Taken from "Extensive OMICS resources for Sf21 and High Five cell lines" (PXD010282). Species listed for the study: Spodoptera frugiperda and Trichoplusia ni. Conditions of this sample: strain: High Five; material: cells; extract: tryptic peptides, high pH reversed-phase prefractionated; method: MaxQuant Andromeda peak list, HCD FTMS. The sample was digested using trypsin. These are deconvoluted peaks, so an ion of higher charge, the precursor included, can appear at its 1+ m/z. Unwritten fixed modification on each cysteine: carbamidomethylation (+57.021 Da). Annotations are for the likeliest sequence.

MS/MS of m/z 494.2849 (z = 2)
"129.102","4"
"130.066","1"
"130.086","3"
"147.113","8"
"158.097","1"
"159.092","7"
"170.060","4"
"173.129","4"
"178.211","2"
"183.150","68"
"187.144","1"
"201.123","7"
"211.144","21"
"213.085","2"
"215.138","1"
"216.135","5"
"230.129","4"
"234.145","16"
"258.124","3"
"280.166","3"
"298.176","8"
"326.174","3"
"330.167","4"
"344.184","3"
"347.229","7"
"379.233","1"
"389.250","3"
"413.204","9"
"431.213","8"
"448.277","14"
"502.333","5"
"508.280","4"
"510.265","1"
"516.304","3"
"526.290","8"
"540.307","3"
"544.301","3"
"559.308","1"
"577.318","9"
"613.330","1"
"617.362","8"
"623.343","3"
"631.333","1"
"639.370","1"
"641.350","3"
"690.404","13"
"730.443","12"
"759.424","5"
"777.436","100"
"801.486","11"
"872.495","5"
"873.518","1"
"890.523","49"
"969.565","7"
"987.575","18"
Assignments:
y7	777.436
a2	183.150
y8	890.523
b2	211.144
prec	987.575
y2	234.145
y4	448.277
y6	690.404
y5	577.318
internal SLET	431.213
b3	298.176
y1	147.113
y3	347.229
internal LS	201.123
y2-H2O	216.135
y7-H2O	759.424
y1-H2O	129.102
internal SLE	330.167
internal LS-CO	173.129
y1-NH3	130.086
internal LET	344.184
b3-H2O	280.166
b6-H2O	623.343
b6	641.350
b5	540.307
internal LET-H2O	326.174
internal TL-CO	187.144
y5-H2O	559.308
internal TL	215.138
Peptide call: PLSLETLSK
Match probability: 0.90
Also possible: none close
Molecular formula: C44H78N10O15
Theoretical neutral mass: 986.5648 Da
Precursor error: -9.7 ppm
Intensity explained: 78%
Cleavages seen: 8 of 8
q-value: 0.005
From protein: Bleomycin hydrolase (LOC113502864, A0A7E5WI75)
Taxon: Trichoplusia ni
Observed mass: 986.555 Da
Stretches of unproven order: none